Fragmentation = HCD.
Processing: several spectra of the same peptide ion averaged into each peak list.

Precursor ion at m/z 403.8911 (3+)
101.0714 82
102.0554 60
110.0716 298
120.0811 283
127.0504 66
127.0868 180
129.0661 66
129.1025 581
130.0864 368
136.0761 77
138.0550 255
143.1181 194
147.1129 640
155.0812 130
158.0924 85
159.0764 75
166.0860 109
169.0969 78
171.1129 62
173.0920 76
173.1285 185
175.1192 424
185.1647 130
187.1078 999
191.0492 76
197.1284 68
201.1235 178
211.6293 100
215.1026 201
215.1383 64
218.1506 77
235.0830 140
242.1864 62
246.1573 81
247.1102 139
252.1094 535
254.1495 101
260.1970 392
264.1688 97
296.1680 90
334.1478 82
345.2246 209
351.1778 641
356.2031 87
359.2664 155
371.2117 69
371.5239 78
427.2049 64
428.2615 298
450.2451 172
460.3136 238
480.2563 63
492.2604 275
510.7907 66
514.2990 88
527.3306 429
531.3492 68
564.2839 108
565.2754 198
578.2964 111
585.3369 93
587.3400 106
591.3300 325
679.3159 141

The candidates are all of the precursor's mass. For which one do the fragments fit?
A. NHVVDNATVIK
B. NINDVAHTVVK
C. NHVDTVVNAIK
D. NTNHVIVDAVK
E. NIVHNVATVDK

A, sequence NHVVDNATVIK. Number of matched b and y ions: 10 for A, 2 for B, 4 for C, 1 for D and 2 for E.

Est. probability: 0.99
Explained peaks:
| m/z | ion |
|---|---|
| 110.07 | imm H |
| 129.10 | y(1)-H2O+ |
| 130.09 | y(1)-NH3+ |
| 147.11 | y(1)+ |
| 235.08 | b(2)-NH3+ |
| 242.19 | y(2)-H2O+ |
| 252.11 | b(2)+ |
| 260.20 | y(2)+ |
| 334.15 | b(3)-NH3+ |
| 351.18 | b(3)+ |
| 359.27 | y(3)+ |
| 450.25 | b(4)+ |
| 460.31 | y(4)+ |
| 531.35 | y(5)+ |
| 565.28 | b(5)+ |
| 679.32 | b(6)+ |